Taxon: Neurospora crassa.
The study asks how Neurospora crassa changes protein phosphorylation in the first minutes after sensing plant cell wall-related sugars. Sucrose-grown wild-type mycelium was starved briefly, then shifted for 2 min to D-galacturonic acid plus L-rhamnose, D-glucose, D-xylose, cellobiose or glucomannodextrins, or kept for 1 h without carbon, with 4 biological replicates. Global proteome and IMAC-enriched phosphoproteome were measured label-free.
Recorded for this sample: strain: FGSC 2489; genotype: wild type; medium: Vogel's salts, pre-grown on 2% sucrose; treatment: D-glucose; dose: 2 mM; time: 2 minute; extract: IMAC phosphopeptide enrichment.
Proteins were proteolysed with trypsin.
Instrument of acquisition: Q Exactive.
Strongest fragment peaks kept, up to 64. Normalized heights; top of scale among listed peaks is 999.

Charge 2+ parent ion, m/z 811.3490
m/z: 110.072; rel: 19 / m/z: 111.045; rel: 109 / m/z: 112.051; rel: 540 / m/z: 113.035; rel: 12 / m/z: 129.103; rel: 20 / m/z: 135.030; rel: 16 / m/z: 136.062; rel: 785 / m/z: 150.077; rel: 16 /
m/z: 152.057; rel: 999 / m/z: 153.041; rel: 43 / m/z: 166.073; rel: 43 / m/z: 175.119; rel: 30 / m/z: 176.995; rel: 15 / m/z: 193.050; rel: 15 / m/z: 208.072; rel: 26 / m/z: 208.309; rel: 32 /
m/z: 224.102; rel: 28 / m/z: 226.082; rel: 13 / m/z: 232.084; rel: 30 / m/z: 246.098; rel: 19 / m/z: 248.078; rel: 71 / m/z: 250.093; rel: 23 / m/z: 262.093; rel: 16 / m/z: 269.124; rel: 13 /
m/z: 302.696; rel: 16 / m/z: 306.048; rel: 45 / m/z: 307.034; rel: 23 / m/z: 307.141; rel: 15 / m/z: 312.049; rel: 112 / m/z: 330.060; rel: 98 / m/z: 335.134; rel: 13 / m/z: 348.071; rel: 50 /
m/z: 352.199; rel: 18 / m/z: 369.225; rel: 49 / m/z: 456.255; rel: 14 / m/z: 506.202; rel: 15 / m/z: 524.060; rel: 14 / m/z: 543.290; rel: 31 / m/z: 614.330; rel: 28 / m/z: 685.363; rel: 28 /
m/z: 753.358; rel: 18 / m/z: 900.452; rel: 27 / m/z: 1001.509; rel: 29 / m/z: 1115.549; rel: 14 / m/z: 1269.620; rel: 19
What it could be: {"QGS[Phospho]PGNTSQAASSPPR": 0.90}
Molecular formula: C61H101N22O28P; Calculated mass: 1620.6893 Da; Precursor error: -3.6 ppm; Bonds covered: 10 of 15; Protein match: Protein efr-3 (efr-3, Q7SHX8); Location: 986-1001; Order not shown by the fragments: Q1-S3, P4-G5, S8-Q9
Identified fragments: 175.119 -> y1 | 352.199 -> y3-NH3 | 369.225 -> y3 | 456.255 -> y4 | 543.290 -> y5 | 614.330 -> y6 | 685.363 -> y7 | 900.452 -> y9 | 1001.509 -> y10 | 1115.549 -> y11 | 1269.620 -> y13